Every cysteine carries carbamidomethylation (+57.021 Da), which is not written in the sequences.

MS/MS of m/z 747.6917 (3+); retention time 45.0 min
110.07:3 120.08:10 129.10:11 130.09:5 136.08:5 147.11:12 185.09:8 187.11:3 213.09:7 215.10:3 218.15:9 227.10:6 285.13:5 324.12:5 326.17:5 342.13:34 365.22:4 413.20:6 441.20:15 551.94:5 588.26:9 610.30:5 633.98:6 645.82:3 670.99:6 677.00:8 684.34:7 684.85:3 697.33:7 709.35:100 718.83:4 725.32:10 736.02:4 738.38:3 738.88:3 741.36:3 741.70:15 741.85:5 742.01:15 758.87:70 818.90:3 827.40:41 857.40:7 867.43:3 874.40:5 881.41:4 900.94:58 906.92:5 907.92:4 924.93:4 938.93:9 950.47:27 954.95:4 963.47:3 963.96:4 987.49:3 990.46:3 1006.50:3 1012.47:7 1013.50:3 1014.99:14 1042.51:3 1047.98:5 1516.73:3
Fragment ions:
110.07 immonium H
120.08 immonium F
129.10 y1-H2O
130.09 y1-NH3
136.08 immonium Y
147.11 y1
185.09 a2
213.09 b2
218.15 y2
227.10 internal PE
285.13 internal FH
324.12 b3-H2O
326.17 internal PEV
342.13 b3
365.22 y3
413.20 a4
441.20 b4
588.26 b5
610.30 internal PEVFH
633.98 y16 3+
645.82 y11 2+
677.00 y17 3+
684.34 b11 2+
697.33 a6
709.35 y18 3+
725.32 b6
741.36 y7-H2O
741.70 parent-H2O 3+
741.85 b12 2+
742.01 parent-NH3 3+
758.87 y13 2+
818.90 y14-NH3 2+
827.40 y14 2+
857.40 b15 2+
874.40 y8
900.94 y15 2+
938.93 b16 2+
950.47 y16 2+
987.49 y9
1012.47 b17 2+
1014.99 y17 2+
1047.98 b18 2+
1516.73 y13
Likeliest peptide: DPEVFHPERFLDSSGYFAK [near certain]
Mods: none
Matched intensity: 88%
Bond coverage: 14 of 18
Precursor neutral mass: 2240.053 Da

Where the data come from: Conditions of this sample: run type: standard. The peptide ions were fragmented by HCD. The peptides are synthetic standards.